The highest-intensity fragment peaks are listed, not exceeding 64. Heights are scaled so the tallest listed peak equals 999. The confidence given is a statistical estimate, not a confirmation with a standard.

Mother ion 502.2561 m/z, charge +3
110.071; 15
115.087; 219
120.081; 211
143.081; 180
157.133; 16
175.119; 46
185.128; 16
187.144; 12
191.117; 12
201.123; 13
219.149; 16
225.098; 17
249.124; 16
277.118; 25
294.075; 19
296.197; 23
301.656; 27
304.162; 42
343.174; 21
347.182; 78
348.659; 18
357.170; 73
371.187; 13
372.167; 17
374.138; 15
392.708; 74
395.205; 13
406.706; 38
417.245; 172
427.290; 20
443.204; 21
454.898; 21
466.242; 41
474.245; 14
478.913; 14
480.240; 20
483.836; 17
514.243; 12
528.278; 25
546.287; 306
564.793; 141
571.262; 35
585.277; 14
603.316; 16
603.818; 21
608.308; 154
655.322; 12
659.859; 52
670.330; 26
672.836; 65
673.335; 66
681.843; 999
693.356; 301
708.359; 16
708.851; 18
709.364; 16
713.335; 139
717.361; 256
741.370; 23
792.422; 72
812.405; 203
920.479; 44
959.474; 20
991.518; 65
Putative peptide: AAFSHAQVFELER (confident)
Cleavages seen: 12 of 12
Fragment matches:
- imm(H), 110.071
- a2, 115.087
- imm(F), 120.081
- b2, 143.081
- y1, 175.119
- SH internal, 225.098
- FE-CO internal, 249.124
- FE internal, 277.118
- y2, 304.162
- y5 2+, 347.182
- b7-NH3 2+, 348.659
- b7 2+, 357.170
- FSH internal, 372.167
- b8 2+, 406.706
- y3, 417.245
- AFSH internal, 443.204
- y11 3+, 454.898
- b9 2+, 480.240
- b5, 514.243
- y4-H2O, 528.278
- y4, 546.287
- y9 2+, 564.793
- b6, 585.277
- y10 2+, 608.308
- y11-H2O 2+, 672.836
- y11-NH3 2+, 673.335
- y11 2+, 681.843
- y5, 693.356
- y12-H2O 2+, 708.359
- y12-NH3 2+, 708.851
- b7, 713.335
- y12 2+, 717.361
- y6, 792.422
- b8, 812.405
- y7, 920.479
- b9, 959.474
- y8, 991.518

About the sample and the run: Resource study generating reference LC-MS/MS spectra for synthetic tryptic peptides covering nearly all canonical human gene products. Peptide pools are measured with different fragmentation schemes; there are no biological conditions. Experimental condition: run type: standard. Fragmented using HCD. The peptides are synthetic standards.